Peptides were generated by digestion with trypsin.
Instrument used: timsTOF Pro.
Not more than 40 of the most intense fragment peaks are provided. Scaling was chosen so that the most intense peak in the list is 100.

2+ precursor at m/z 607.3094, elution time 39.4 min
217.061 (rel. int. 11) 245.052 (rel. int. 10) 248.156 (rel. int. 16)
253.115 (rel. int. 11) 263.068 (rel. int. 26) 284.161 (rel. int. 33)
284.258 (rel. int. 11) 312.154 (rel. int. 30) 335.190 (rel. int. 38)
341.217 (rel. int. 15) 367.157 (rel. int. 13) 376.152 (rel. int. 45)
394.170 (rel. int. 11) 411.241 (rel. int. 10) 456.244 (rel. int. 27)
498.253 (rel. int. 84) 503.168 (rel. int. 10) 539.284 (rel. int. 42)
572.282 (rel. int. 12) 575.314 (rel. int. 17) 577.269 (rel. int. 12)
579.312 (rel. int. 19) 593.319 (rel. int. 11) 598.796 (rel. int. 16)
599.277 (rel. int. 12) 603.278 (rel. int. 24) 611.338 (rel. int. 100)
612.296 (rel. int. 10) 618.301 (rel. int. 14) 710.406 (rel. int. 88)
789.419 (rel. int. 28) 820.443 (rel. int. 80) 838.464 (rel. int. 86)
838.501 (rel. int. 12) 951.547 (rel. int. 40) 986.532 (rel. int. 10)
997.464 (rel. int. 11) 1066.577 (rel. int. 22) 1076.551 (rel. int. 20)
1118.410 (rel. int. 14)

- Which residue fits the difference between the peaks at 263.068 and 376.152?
  The peaks are 113.084 apart, matching leucine or isoleucine (L/I) with residue mass 113.084.

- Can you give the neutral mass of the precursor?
  1212.604 Da, i.e. (m/z − 1.00728) × 2.

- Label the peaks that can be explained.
  248.156 y2
335.190 y3
498.253 y4
611.338 y5
710.406 y6
838.464 y7
951.547 y8
1066.577 y9
263.068 b2
376.152 b3
603.278 b5
312.154 b3-CH4SO
598.796 p-NH3++
341.217 IQV internal
456.244 DIQV internal

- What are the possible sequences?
  M[+15.9949]DIQVIYSTK (prob. 0.99)

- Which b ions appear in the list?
  b2, b3 and b5.

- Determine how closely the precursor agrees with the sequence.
  Theoretical m/z 607.3103; mass error -1.5 ppm.

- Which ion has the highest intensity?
  m/z 611.338, ion y5, the last 5 residues (IYSTK), charge 1+.